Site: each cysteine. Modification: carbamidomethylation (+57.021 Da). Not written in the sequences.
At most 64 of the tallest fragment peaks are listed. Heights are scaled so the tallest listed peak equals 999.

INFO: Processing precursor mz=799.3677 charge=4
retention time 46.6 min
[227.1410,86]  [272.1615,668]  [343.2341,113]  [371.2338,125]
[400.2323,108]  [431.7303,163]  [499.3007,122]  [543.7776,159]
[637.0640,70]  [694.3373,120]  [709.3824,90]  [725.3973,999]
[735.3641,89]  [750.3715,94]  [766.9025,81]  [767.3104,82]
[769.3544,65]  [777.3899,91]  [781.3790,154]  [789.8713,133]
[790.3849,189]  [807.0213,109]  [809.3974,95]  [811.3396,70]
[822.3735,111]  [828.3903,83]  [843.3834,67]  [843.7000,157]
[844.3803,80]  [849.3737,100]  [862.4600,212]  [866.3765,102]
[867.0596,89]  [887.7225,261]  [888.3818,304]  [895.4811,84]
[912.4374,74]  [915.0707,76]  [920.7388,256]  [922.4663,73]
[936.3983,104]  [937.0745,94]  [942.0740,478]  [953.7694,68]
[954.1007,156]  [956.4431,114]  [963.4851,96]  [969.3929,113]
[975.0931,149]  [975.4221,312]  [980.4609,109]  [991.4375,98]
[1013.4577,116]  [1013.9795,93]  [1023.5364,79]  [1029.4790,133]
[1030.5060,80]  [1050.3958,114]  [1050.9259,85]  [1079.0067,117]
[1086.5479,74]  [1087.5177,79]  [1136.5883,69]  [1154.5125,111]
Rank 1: TGLVYDQNMM(ox)NHCNLWDSHHPEVPQR (prob. 0.45); or TGLVYDQNM(ox)MNHCNLWDSHHPEVPQR (prob. 0.45)
Too few site-determining ions to place the modification firmly.
From protein: Protein deacetylase HDAC6 (HDAC6, Q9UBN7); Taxon: Homo sapiens
Ions assigned, assuming the first:
- 272.1615: b3
- 343.2341: a4
- 371.2338: b4
- 400.2323: y3
- 431.7303: y7 2+
- 499.3007: y4
- 543.7776: y9 2+
- 694.3373: y11 2+
- 725.3973: y6
- 777.3899: b7
- 849.3737: y20 3+
- 862.4600: y7
- 887.7225: y21 3+
- 942.0740: y22 3+
- 956.4431: y15 2+
- 975.0931: y23 3+
- 975.4221: y23 3+ isotope
- 1013.4577: y16 2+
- 1086.5479: y9

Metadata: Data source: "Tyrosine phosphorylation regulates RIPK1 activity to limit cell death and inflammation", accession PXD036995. This one is from Homo sapiens. The study asks how tyrosine phosphorylation of RIPK1 regulates TNF-induced cell death and inflammation. For the proteomics part, Flag-tagged human RIPK1 was overexpressed in HEK293T cells and immunoprecipitated to identify associated proteins, including candidate kinases, by LC-MS/MS of excised gel bands. Conditions of this sample: strain: HEK293T; material: cells; genotype: overexpression of Flag-tagged human RIPK1; treatment: anti-Flag pull-down of Flag-RIPK1; extract: anti-Flag immunoprecipitate, in-gel tryptic digest. Proteolysis was carried out with trypsin. Run on Orbitrap Fusion, fragmented with HCD.